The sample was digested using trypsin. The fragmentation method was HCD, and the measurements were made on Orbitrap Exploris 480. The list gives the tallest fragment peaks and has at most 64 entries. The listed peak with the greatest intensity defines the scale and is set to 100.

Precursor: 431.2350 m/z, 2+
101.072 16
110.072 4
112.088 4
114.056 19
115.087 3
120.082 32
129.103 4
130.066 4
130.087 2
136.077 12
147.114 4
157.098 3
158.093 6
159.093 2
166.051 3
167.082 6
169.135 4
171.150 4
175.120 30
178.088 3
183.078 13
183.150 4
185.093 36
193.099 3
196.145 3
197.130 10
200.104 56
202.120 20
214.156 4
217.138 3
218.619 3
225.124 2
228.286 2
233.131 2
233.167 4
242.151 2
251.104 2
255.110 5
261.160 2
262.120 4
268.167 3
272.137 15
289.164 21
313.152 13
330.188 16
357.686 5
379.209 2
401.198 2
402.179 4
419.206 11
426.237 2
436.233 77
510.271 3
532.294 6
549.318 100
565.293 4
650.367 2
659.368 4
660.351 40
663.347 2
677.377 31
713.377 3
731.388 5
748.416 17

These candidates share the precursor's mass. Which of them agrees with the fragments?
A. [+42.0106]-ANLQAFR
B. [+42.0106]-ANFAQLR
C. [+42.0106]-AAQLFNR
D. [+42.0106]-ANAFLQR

The answer is C, [+42.0106]-AAQLFNR.

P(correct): 99%
Peak identities: 549.318 (y_4), 436.233 (y_3), 200.104 (int AQ), 660.351 (y_5-NH3), 185.093 (b_2), 120.082 (imm. F), 677.377 (y_5), 175.120 (y_1), 289.164 (y_2), 114.056 (b_1), 748.416 (y_6), 101.072 (imm. Q), 272.137 (y_2-NH3), 313.152 (b_3), 419.206 (y_3-NH3), 532.294 (y_4-NH3), 167.082 (b_2-H2O), 158.093 (y_1-NH3), 731.388 (y_6-NH3), 112.088 (imm. R-NH3), 214.156 (int QL-CO), 262.120 (int FN), 233.167 (int LF-CO), 157.098 (a_2), 261.160 (int LF), 242.151 (int QL), 426.237 (b_4)